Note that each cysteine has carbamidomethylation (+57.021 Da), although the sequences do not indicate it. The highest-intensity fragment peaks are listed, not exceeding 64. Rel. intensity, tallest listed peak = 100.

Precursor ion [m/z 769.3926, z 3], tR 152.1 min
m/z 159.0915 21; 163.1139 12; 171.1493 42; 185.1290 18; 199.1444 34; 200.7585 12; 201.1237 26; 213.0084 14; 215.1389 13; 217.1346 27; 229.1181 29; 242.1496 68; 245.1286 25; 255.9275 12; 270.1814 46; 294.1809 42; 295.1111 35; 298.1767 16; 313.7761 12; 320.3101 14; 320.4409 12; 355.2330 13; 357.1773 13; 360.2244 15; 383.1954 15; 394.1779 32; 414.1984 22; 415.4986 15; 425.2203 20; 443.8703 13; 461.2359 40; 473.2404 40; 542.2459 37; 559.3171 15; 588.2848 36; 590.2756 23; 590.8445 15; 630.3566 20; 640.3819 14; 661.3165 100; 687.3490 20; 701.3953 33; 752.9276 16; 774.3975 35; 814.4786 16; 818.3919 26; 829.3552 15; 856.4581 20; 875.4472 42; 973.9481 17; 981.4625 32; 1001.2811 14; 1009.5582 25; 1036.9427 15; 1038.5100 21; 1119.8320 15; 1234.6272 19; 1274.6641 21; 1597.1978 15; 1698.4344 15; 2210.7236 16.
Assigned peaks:
mz,ion
294.1809,y2
425.2203,y3
588.2848,y4
687.3490,y5
818.3919,y6
981.4625,y7
199.1444,b2
270.1814,b3
856.4581,b8
171.1493,a2
357.1773,internal-DLQ
394.1779,internal-YMV
414.1984,internal-AIND
473.2404,internal-DPFI
Peptide matches:
#1 VVAINDPFIDLQYMVYMFK (0.99)
PTMs: none
Theoretical neutral mass: 2305.1527 Da
Bonds covered: 9 of 18
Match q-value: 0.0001
Protein: Glyceraldehyde-3-phosphate dehydrogenase (gapdhs, A0A8C4DAI2)
Residues: 69-87
Measured neutral mass: 2305.156 Da

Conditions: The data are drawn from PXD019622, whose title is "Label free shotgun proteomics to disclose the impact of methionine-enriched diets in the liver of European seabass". The origin of the sample is Dicentrarchus labrax. The sample: material: liver; time: 85 days of feeding. Proteins were subjected to digestion with trypsin. Spectrometer: Q Exactive.